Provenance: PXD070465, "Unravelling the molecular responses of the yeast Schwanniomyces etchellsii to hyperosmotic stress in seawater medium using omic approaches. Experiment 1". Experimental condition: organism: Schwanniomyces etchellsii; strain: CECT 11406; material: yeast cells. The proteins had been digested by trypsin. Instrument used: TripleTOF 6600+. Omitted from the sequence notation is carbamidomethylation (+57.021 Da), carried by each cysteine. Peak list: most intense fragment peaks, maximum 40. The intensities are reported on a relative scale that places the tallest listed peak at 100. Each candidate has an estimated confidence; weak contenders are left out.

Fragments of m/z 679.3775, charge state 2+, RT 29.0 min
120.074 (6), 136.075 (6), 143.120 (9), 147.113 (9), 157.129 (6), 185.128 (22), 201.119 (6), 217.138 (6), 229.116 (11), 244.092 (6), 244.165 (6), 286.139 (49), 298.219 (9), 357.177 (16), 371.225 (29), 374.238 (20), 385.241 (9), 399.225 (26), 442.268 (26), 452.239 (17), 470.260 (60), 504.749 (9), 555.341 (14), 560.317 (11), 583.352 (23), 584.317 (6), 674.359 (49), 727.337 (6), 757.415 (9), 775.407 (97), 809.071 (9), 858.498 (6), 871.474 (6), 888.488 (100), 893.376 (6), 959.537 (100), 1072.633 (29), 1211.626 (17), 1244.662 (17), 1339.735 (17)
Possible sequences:
  LGDLALTNWNIK | 99%
Molecular formula: C62H100N16O18
Precursor mass error: +0.2 ppm
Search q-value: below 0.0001
Fragment ions: a2 143.120; y1 147.113; int. LA 185.128; int. DL 229.116; b3 286.139; int. GDLA 357.177; a4 371.225; y3 374.238; b4 399.225; a5 442.268; b5 470.260; y4 560.317; b6 583.352; y5 674.359; y6 775.407; y7-NH3 871.474; y7 888.488; y8 959.537; y9 1072.633; b11 1211.626; y11 1244.662